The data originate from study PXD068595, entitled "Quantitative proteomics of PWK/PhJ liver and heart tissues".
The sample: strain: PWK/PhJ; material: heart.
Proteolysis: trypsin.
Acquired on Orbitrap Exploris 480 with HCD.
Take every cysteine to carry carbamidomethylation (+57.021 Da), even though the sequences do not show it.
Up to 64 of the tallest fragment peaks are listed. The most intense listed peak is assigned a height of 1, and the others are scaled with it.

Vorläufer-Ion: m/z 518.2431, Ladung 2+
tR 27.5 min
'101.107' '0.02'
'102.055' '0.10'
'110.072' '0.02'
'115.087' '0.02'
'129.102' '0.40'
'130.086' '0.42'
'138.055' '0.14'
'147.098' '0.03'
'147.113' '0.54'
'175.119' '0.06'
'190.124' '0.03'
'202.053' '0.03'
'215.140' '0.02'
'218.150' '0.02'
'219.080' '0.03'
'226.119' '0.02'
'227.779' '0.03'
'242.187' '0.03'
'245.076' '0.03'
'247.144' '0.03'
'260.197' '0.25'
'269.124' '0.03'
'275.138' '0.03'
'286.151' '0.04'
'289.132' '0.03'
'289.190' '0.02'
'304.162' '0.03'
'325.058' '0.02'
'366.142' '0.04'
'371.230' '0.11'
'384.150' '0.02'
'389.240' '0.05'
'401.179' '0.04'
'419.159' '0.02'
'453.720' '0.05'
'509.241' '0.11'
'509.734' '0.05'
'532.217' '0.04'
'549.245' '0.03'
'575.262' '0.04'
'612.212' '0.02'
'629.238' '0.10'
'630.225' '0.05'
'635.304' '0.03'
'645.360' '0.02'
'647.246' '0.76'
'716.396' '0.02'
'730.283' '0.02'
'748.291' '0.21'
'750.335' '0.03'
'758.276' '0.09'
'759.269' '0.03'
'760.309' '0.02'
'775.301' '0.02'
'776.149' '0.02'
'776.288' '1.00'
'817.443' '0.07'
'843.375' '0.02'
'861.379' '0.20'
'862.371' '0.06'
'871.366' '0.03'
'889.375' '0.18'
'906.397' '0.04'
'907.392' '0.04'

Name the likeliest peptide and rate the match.
ERDMDELK
Est. probability: 0.99

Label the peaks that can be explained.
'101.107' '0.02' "immonium K"
'102.055' '0.10' "a(1)"
'110.072' '0.02' "unassigned"
'115.087' '0.02' "unassigned"
'129.102' '0.40' "y(1)-18"
'130.086' '0.42' "y(1)-17"
'138.055' '0.14' "unassigned"
'147.098' '0.03' "unassigned"
'147.113' '0.54' "y(1)"
'175.119' '0.06' "unassigned"
'190.124' '0.03' "unassigned"
'202.053' '0.03' "unassigned"
'215.140' '0.02' "unassigned"
'218.150' '0.02' "unassigned"
'219.080' '0.03' "unassigned"
'226.119' '0.02' "unassigned"
'227.779' '0.03' "unassigned"
'242.187' '0.03' "y(2)-18"
'245.076' '0.03' "internal-DE"
'247.144' '0.03' "unassigned"
'260.197' '0.25' "y(2)"
'269.124' '0.03' "b(2)-17"
'275.138' '0.03' "unassigned"
'286.151' '0.04' "b(2)"
'289.132' '0.03' "unassigned"
'289.190' '0.02' "unassigned"
'304.162' '0.03' "unassigned"
'325.058' '0.02' "unassigned"
'366.142' '0.04' "unassigned"
'371.230' '0.11' "y(3)-18"
'384.150' '0.02' "b(3)-17"
'389.240' '0.05' "y(3)"
'401.179' '0.04' "b(3)"
'419.159' '0.02' "unassigned"
'453.720' '0.05' "y(7)^2+"
'509.241' '0.11' "precursor-18^2+"
'509.734' '0.05' "precursor-17^2+"
'532.217' '0.04' "b(4)"
'549.245' '0.03' "unassigned"
'575.262' '0.04' "unassigned"
'612.212' '0.02' "unassigned"
'629.238' '0.10' "b(5)-18"
'630.225' '0.05' "b(5)-17"
'635.304' '0.03' "y(5)"
'645.360' '0.02' "unassigned"
'647.246' '0.76' "b(5)"
'716.396' '0.02' "unassigned"
'730.283' '0.02' "unassigned"
'748.291' '0.21' "a(6)"
'750.335' '0.03' "y(6)"
'758.276' '0.09' "b(6)-18"
'759.269' '0.03' "b(6)-17"
'760.309' '0.02' "unassigned"
'775.301' '0.02' "unassigned"
'776.149' '0.02' "unassigned"
'776.288' '1.00' "b(6)"
'817.443' '0.07' "unassigned"
'843.375' '0.02' "unassigned"
'861.379' '0.20' "a(7)"
'862.371' '0.06' "unassigned"
'871.366' '0.03' "b(7)-18"
'889.375' '0.18' "b(7)"
'906.397' '0.04' "unassigned"
'907.392' '0.04' "unassigned"